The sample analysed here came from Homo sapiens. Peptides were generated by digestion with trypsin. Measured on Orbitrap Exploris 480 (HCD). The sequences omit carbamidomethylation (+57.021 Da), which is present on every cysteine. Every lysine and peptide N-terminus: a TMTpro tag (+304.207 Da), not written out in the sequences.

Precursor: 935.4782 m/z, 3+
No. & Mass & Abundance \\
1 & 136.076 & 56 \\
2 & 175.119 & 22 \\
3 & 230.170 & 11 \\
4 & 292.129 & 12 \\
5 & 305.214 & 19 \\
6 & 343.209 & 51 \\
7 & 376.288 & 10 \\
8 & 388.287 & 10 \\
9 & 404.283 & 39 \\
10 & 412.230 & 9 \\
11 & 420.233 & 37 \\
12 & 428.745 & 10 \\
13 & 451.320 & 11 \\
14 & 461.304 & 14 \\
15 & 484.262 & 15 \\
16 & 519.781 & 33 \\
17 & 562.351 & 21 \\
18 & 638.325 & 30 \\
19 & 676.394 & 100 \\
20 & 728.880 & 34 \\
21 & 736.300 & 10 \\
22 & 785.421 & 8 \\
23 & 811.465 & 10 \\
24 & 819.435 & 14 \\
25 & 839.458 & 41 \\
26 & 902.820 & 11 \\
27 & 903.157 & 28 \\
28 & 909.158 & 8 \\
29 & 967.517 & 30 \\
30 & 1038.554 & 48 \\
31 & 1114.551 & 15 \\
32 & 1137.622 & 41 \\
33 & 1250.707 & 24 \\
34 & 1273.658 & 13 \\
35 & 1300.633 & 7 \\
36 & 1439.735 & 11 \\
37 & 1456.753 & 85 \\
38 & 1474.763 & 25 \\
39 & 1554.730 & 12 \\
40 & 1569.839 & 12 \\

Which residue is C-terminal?
Arginine (R).

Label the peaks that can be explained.
y1 +R = 175.119, y3 +PA = 343.209, y6 +PES[Phospho] = 736.300, y10 = 1554.730, b1 +V = 404.283, b2 +G = 461.304, b3 +T = 562.351, b4 +N = 676.394, b5 +Y = 839.458, b6 +Q = 967.517, b7 +A = 1038.554, b8 +V = 1137.622, b9 +I = 1250.707, y4-98 = 412.230, y6-98 = 638.325, y10-98 = 1456.753, y10-98^2 = 728.880, y11-98 = 1569.839, y11-98^2 = 785.421, a1 = 376.288, a5 = 811.465, precursor-98^3 = 902.820, int(YQ) = 292.129, int(PECK) = 819.435, Imm-Y = 136.076, tag ion = 305.214, precursor-98^3 M+1 = 903.157

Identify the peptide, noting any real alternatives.
VGTNYQAVIPECKPES[Phospho]PAR
Est. probability: 99%

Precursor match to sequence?
We calculate m/z 935.4814, so the error is -3.5 ppm.

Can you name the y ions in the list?
y1, y3, y6 and y10.

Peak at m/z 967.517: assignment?
The ion at m/z 967.517 is b6, corresponding to the first 6 residues (VGTNYQ), charge 1+.